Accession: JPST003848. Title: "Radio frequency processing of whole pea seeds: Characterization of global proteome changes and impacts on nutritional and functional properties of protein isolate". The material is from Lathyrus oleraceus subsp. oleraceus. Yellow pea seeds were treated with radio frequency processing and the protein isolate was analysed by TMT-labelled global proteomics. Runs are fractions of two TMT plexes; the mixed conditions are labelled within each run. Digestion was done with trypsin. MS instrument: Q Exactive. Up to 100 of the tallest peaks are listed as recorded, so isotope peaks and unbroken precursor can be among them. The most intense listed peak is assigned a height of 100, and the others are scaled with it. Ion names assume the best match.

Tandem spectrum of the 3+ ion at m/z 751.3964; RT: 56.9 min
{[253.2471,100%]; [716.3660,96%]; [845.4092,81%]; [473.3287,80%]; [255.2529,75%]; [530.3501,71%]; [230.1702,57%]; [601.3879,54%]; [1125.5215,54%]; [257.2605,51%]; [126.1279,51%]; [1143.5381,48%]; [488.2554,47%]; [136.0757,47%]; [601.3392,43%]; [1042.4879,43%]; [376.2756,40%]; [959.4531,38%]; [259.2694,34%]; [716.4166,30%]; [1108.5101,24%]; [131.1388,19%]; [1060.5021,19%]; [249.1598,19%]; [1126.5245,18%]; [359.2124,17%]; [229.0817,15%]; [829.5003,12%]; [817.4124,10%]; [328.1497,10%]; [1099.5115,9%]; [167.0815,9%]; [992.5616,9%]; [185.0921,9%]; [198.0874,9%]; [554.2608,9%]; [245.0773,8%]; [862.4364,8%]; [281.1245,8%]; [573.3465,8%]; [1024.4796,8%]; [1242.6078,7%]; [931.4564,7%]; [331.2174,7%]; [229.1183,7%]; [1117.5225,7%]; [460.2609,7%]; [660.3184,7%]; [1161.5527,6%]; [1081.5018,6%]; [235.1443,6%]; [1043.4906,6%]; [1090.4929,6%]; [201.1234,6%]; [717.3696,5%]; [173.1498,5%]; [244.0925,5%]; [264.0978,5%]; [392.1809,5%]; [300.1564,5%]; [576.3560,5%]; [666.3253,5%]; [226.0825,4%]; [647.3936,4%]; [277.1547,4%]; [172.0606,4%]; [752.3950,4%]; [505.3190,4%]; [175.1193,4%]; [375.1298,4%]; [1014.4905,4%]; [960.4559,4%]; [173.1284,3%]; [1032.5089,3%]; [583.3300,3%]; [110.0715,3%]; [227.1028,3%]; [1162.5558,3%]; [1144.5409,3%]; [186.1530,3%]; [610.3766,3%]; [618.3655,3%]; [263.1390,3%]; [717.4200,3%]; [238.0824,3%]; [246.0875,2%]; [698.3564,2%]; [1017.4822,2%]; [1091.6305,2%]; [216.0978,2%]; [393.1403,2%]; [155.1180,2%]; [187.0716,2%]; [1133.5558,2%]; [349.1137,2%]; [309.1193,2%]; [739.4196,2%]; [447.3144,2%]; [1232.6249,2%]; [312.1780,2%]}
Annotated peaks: 376.2756 = y_1 +K[TMT6plex], 473.3287 = y_2 +P, 530.3501 = y_3 +G, 601.3879 = y_4 +A, 716.4166 = y_5 +D, 829.5003 = y_6 +I, 992.5616 = y_7 +Y, 1091.6305 = y_8 +V, 359.2124 = b_1 +[TMT6plex]-E, 488.2554 = b_2 +E, 601.3392 = b_3 +I, 716.3660 = b_4 +D, 845.4092 = b_5 +E, 959.4531 = b_6 +N, 1060.5021 = b_7 +T, 1161.5527 = b_8 +T, 817.4124 = y_13-18^2, 583.3300 = b_3-18, 698.3564 = b_4-18, 1042.4879 = b_7-18, 1143.5381 = b_8-18, 1242.6078 = b_9-18, 331.2174 = a_1, 460.2609 = a_2, 573.3465 = a_3, 931.4564 = a_6, 1032.5089 = a_7, 1133.5558 = a_8, 173.1284 = internal TV-28, 187.0716 = internal DA, 198.0874 = internal NT-18, 201.1234 = internal TV, 216.0978 = internal NT, 226.0825 = internal EN-18, 229.1183 = internal ID, 235.1443 = internal VY-28, 244.0925 = internal EN, 245.0773 = internal DE, 249.1598 = internal YI-28, 263.1390 = internal VY, 277.1547 = internal YI, 300.1564 = internal IDA, 392.1809 = internal YID, 136.0757 = Imm-Y, 230.1702 = tag ion, 126.1279 = tag reporter, 131.1388 = tag reporter, 717.3696 = b_4 13C, 717.4200 = y_5 13C, 960.4559 = b_6 13C, 1043.4906 = b_7-18 13C, 1144.5409 = b_8-18 13C, 1162.5558 = b_8 13C
Best match: [TMT6plex]-EEIDENTTVYIDAGPK[TMT6plex], probability 99%
Chemical formula: C93[13C]8H160N20[15N]2O35 | Calculated mass: 2251.1626 Da | Error: +2.1 ppm | Matched intensity: 66% | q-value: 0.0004 | Observed mass: 2251.167 Da | Order not fixed by the main ion series: none